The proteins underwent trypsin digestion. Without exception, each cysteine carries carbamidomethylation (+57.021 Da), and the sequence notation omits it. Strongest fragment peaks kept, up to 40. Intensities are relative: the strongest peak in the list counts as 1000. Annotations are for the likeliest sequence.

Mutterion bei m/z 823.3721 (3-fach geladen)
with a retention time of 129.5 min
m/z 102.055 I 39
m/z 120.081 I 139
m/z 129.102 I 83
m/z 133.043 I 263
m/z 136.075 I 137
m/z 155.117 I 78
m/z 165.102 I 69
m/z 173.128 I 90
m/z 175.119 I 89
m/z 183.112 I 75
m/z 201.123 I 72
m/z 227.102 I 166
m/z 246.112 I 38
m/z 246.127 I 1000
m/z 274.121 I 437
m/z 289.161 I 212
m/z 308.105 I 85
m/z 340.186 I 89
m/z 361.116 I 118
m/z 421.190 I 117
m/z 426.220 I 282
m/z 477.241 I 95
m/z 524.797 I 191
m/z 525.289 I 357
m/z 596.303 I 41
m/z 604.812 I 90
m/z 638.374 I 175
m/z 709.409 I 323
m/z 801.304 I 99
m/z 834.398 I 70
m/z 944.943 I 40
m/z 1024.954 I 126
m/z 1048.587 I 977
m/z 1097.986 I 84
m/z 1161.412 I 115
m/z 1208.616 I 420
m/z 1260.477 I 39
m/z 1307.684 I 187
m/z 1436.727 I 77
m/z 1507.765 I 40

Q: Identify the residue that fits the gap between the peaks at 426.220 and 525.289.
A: With a residue mass of 99.068, valine (V) matches the gap of 99.069.

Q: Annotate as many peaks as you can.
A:
mz,ion
175.12,y1 +R
289.16,y3 +GG
426.22,y4 +H
525.29,y5 +V
638.37,y6 +I
709.41,y7 +A
1048.59,y10 +PEL
524.80,y10 2+
1208.62,y11 +C
604.81,y11 2+
1307.68,y12 +V
1436.73,y13 +E
1507.77,y14 +A
834.40,y15 2+ +C
1097.99,y19 2+
274.12,b2 +CI
421.19,b3 +F
801.30,b6 +CGY
1161.41,b9 +CAE
1260.48,b10 +V
596.30,y11-NH3 2+
133.04,a1
246.13,a2
227.10,int(PE)
308.11,int(FC)
340.19,int(PEL)
361.12,int(CAE)
102.06,immonium E
120.08,immonium F
136.08,immonium Y

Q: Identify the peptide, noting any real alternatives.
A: CIFCGYCAEVCPELAIVHGGR
Conf.: 0.99

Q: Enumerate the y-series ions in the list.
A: y1, y3, y4, y5, y6, y7, y10, y11, y12, y13, y14, y15 and y19.

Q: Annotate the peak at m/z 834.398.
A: At m/z 834.398 the ion is y15 2+, which denotes the last 15 residues (CAEVCPELAIVHGGR), charge 2+.

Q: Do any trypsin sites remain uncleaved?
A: No site was missed.

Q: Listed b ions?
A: b2, b3, b6, b9 and b10.